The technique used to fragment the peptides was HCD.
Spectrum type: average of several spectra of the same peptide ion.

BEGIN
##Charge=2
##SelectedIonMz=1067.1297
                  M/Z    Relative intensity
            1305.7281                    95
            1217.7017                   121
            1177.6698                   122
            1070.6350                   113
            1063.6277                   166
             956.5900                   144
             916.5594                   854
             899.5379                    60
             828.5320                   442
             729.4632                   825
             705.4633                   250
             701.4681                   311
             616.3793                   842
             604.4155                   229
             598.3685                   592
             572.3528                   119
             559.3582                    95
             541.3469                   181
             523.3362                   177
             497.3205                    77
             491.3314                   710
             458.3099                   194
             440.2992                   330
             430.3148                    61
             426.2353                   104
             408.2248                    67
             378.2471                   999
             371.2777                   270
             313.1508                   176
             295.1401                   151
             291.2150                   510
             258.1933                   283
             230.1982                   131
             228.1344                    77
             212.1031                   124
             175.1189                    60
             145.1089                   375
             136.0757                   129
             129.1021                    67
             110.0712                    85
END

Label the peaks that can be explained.
whole tag at 145.1089, PN internal at 212.1031, VQ internal at 228.1344, a1 at 230.1982, b1 at 258.1933, y1 at 291.2150, PNT-H2O internal at 295.1401, PNT internal at 313.1508, b2 at 371.2777, y2 at 378.2471, PNTI internal at 426.2353, a3 at 430.3148, b3-H2O at 440.2992, b3 at 458.3099, y3 at 491.3314, b4-H2O at 541.3469, b4 at 559.3582, b5-H2O at 598.3685, y4 at 604.4155, b5 at 616.3793, a6 at 701.4681, y5 at 705.4633, b6 at 729.4632, b7 at 828.5320, y7-NH3 at 899.5379, y7 at 916.5594, b8 at 956.5900, y8 at 1063.6277, b9 at 1070.6350, y9 at 1177.6698, b10 at 1217.7017, y10 at 1305.7281

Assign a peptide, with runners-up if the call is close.
[iTRAQ4plex]-LLSTGLVQNFPNTIISK[iTRAQ4plex] (very high)

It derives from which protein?
Merozoite surface protein 1 (MSP1, Q8I0U8), residues 1580 to 1596.

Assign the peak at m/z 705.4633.
At m/z 705.4633 the ion is y5, which denotes the last 5 residues (TIISK), charge 1+.

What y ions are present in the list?
y1, y2, y3, y4, y5, y7, y8, y9 and y10.